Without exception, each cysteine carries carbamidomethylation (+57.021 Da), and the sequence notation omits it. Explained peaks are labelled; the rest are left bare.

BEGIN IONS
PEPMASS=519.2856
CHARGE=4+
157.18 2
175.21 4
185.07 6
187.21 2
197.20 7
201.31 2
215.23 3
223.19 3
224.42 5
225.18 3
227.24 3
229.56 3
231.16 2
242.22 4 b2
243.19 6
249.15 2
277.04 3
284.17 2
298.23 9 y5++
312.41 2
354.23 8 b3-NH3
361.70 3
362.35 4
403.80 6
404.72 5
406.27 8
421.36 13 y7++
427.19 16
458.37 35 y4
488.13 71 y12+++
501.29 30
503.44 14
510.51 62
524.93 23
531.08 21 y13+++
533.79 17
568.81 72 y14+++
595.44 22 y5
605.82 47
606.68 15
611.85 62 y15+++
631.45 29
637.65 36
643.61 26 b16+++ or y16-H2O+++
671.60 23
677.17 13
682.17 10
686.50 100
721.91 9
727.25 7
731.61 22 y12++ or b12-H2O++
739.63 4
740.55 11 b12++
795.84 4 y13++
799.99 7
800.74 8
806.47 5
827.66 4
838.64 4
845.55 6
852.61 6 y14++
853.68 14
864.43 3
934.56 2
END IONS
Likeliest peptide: QLELESYKIEFVHPLTK (very high)
Formula: C97H152N22O28 | Theoretical neutral mass: 2073.1146 Da | Share of listed intensity explained: 39% | Bonds covered: 7 of 16 | Protein: RNA pseudouridylate synthase (NWMN_1742, A0A0H3K905) | Protein positions: 248-264 | Precursor neutral mass: 2073.113 Da | Residues whose order the peaks leave open: Q1-L2, S6-E10, F11-V12, P14-K17

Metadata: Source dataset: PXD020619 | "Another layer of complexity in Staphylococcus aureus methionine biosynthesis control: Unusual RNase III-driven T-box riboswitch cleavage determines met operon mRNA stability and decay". Material from Staphylococcus aureus subsp. aureus str. Newman was analysed. Experimental condition: strain: Newman; material: cells; medium: chemically defined medium without methionine; treatment: methionine addition after methionine deprivation; dose: 10 mM methionine. The digest was prepared with trypsin. Low-resolution MS/MS; allow 0.5 m/z on fragment masses.